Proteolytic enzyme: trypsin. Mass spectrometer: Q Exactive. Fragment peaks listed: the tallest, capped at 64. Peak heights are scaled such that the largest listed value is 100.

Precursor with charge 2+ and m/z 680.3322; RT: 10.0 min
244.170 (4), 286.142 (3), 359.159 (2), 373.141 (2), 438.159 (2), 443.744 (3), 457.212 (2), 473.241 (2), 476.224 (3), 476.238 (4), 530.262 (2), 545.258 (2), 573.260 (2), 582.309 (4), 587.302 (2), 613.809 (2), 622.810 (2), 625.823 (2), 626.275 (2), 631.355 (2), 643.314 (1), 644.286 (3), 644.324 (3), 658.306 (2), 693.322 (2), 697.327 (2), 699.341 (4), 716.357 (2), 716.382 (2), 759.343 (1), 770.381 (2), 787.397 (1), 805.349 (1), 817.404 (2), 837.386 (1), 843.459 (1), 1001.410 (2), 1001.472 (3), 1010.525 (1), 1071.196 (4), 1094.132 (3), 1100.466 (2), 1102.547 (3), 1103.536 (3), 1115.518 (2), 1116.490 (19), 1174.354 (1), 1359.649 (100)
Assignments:
244.17 y2
473.24 y4
716.36 y6
787.40 y7
443.74 y8²⁺
1102.55 y10
587.30 y11²⁺
622.81 y12²⁺
359.16 b4
573.26 b6
644.29 b7
1001.47 b10
1116.49 b11
699.34 y6-NH3
770.38 y7-NH3
613.81 y12-H2O²⁺
626.28 b7-H2O
545.26 a6
286.14 internal-DVA
Proposed peptide: DAATDVASRNDPK
Certainty: near certain, 99%
Competing matches: none
PTMs: none
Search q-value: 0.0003
Measured neutral mass: 1358.650 Da
Order not fixed by the main ion series: S8-R9, P12-K13